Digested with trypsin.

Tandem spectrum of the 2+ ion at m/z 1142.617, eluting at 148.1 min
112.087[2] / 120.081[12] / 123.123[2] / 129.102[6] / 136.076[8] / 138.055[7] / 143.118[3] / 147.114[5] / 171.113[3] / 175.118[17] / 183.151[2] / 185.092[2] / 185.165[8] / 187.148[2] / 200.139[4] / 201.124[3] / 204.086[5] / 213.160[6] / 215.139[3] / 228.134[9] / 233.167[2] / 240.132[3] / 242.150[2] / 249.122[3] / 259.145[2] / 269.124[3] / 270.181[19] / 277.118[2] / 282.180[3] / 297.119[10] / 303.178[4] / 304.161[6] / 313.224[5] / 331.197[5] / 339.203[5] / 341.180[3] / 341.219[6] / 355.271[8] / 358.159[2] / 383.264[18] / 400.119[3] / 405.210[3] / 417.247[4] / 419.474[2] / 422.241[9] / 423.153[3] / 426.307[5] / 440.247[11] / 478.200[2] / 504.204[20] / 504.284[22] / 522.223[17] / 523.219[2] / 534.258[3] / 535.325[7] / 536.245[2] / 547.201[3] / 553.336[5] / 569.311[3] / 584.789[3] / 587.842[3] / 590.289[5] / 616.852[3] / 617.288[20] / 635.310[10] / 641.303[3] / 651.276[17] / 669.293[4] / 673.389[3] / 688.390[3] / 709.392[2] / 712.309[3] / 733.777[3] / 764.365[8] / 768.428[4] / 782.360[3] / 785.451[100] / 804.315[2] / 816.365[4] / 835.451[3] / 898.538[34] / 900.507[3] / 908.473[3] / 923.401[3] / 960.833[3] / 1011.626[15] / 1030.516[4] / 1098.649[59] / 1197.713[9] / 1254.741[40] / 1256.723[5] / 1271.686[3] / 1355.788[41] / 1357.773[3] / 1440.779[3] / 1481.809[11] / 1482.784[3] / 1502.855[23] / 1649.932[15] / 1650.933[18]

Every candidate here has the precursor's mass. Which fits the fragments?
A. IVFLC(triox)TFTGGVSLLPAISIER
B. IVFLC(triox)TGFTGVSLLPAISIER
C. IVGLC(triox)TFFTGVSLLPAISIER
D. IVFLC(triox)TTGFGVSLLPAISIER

The answer is C.

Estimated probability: 90%
Labelled peaks: 112.09 imm(R-NH3), 120.08 imm(F), 143.12 internal GL-CO, 171.11 internal GL, 175.12 y1, 185.17 a2, 201.12 internal SL, 213.16 b2, 249.12 internal TF, 270.18 b3, 282.18 internal LPA, 304.16 y2, 355.27 a4, 383.26 b4, 400.12 internal C(triox)TF, 405.21 internal FTGV, 417.25 y3, 423.15 internal GLC(triox)T, 504.28 y4, 534.26 b5, 617.29 b6-H2O, 635.31 b6, 688.39 y6, 764.37 b7-H2O, 768.43 y7-NH3, 785.45 y7, 898.54 y8, 1011.63 y9, 1098.65 y10, 1197.71 y11, 1254.74 y12, 1355.79 y13, 1502.86 y14, 1649.93 y15, 1650.93 y15 isotope